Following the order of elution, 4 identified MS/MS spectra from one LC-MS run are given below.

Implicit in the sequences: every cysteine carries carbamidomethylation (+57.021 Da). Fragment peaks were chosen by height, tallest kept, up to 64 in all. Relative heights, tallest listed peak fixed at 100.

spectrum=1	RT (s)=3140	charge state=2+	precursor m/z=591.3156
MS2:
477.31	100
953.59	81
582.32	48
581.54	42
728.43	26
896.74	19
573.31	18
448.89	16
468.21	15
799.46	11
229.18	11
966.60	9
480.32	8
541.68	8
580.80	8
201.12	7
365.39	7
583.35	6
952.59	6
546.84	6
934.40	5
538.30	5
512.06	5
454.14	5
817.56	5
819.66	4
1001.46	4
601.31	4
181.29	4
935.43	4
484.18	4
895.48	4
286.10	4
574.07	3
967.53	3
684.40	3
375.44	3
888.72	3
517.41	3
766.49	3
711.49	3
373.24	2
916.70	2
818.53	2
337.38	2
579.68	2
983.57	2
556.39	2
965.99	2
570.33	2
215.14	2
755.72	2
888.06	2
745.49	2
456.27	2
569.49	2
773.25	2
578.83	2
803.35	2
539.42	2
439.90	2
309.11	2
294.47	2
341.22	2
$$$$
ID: VEGPAFTDAIR(+6)
Certainty: 99%
Modified residues: a heavy SILAC label on R11 | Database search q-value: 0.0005 | Organism: Mus musculus
Annotated peaks:
477.31	y9^2
953.59	y9
582.32	parent-H2O^2
581.54	y5
728.43	y6
896.74	y8
573.31	a6
448.89	y8^2
468.21	y9-H2O^2
799.46	y7
229.18	b2
480.32	y4
201.12	a2
817.56	b8
1001.46	b10
601.31	b6
181.29	y1
286.10	b3
684.40	b7-H2O
711.49	y6-NH3
818.53	b8 isotope
983.57	b10-H2O

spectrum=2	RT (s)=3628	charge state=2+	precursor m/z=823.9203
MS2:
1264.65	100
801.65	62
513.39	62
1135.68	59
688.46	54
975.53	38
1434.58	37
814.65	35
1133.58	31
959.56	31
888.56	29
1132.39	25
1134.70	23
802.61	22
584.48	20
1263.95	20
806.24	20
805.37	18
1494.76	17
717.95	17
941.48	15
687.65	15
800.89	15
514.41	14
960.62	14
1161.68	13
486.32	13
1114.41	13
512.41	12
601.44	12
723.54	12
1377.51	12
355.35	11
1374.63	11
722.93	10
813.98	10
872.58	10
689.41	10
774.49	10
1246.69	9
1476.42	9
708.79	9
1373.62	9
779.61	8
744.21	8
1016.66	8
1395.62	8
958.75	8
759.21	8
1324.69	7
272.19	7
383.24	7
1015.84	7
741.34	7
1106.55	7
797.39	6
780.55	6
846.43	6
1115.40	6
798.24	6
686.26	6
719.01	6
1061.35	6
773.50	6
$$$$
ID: VIGIECSSISDYAVK(+6)
Certainty: 99%
Modified residues: a heavy SILAC label on K15 | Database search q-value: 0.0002 | Organism: Mus musculus
Annotated peaks:
1264.65	y11
801.65	y7
1135.68	y10
688.46	y6
975.53	y9
1434.58	y13
814.65	parent-H2O^2
1133.58	a11
959.56	b9
888.56	y8
802.61	y7 isotope
1494.76	b14
717.95	y13^2
941.48	b9-H2O
960.62	b9 isotope
1161.68	b11
486.32	y4
512.41	b5
601.44	y5
355.35	a4
774.49	y14^2
1246.69	y11-H2O
1395.62	b13
1324.69	b12
383.24	b4
741.34	b7-H2O
846.43	b8

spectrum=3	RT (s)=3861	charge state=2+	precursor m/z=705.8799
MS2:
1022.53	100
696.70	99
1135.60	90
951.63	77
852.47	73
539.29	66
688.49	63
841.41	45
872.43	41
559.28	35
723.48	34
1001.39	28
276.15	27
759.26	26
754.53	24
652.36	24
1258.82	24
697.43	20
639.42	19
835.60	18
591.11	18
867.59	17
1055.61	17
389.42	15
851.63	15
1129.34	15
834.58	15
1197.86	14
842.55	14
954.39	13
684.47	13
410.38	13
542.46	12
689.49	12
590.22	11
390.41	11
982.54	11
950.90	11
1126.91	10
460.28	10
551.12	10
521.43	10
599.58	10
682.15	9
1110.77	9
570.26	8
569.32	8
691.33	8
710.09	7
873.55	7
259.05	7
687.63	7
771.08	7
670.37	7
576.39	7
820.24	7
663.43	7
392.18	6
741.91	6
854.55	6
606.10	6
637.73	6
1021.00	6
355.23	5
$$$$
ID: FQLAVEALEQEK(+6)
Certainty: 99%
Modified residues: a heavy SILAC label on K12 | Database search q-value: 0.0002 | Organism: Mus musculus
Annotated peaks:
1022.53	y9
696.70	parent-H2O^2
1135.60	y10
951.63	y8
852.47	y7
539.29	y4
688.49	b6
872.43	b8
559.28	b5
723.48	y6
1001.39	b9
276.15	b2
759.26	b7
652.36	y5
1258.82	b11
389.42	b3
410.38	y3
542.46	b5-NH3
689.49	b6 isotope
460.28	b4
873.55	b8 isotope
259.05	b2-NH3
670.37	b6-H2O
392.18	y3-H2O
854.55	b8-H2O

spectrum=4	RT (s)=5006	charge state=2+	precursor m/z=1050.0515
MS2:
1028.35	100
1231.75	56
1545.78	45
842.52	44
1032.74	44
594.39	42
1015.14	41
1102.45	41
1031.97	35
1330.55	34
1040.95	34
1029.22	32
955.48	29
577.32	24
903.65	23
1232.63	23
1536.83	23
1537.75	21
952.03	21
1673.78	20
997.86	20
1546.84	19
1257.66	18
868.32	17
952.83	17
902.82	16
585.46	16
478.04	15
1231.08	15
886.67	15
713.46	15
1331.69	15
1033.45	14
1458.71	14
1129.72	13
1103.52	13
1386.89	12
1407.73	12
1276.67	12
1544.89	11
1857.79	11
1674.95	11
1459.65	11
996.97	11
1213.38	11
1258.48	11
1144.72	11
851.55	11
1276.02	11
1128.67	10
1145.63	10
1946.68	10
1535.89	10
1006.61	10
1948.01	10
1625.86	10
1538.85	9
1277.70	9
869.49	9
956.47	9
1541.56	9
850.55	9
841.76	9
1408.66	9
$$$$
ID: LQALQSQVEFLEQSMVDK(+6)
Certainty: 90%
Modified residues: a heavy SILAC label on K18 | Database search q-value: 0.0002 | Organism: Mus musculus
Annotated peaks:
1231.75	y10
1545.78	y13
842.52	y7
1102.45	y9
1330.55	y11
1040.95	parent-H2O^2
955.48	y8
1232.63	y10 isotope
1673.78	y14
1546.84	y13 isotope
1257.66	b11
868.32	b8
585.46	y5
713.46	y6
1331.69	y11 isotope
1458.71	y12
1103.52	y9 isotope
1386.89	b12
1857.79	y16
1674.95	y14 isotope
1459.65	y12 isotope
1258.48	b11 isotope
1144.72	b10
851.55	b8-NH3
869.49	b8 isotope
956.47	y8 isotope
850.55	b8-H2O

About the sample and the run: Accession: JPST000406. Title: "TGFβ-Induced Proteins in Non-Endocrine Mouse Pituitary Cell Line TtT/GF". The analysed material came from Mus musculus. The sample: strain: TtT/GF; material: cultured cells; silac mix: vehicle (light) and TGFβ (heavy); fraction: fraction 3. Protein digestion was performed with trypsin. Analysis was carried out on LTQ Orbitrap. Expect fragment mass errors of up to 0.5 m/z.